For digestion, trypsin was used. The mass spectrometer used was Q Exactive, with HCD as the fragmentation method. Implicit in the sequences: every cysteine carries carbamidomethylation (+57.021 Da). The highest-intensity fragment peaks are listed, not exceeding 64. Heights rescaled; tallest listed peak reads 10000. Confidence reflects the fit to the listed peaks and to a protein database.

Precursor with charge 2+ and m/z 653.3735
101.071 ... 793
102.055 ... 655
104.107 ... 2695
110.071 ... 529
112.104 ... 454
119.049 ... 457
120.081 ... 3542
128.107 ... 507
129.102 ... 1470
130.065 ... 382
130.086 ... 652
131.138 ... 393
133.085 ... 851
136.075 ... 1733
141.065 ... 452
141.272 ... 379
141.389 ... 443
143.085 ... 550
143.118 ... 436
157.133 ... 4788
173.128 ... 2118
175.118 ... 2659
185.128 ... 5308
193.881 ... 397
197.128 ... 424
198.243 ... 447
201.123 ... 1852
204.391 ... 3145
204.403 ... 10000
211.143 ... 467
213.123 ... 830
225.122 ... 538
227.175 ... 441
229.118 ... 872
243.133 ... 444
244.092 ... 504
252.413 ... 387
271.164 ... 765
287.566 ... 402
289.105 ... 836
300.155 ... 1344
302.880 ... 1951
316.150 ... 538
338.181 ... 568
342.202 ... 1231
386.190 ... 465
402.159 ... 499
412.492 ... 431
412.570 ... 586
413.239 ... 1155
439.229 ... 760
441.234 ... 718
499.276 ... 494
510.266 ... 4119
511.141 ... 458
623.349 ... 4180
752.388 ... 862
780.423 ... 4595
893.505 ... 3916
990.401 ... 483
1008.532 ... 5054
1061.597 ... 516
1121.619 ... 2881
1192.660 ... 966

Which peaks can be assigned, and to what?
175.118,y1
338.181,y2
439.229,y3
780.423,y6
893.505,y7
1008.532,y8
1121.619,y9
1192.660,y10
185.128,b2
413.239,b4
157.133,a2
300.155,int ALD
342.202,int LDI
102.055,immonium E
136.075,immonium Y

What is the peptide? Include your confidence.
{"LALDIEIVTYR": "99%"}

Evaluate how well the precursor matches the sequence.
Error in ppm: -1.2 (calculated m/z 653.3743).

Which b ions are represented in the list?
b2 and b4.

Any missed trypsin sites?
Zero.

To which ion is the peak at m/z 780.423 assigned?
m/z 780.423, ion y6, the last 6 residues (EIVTYR), charge 1+.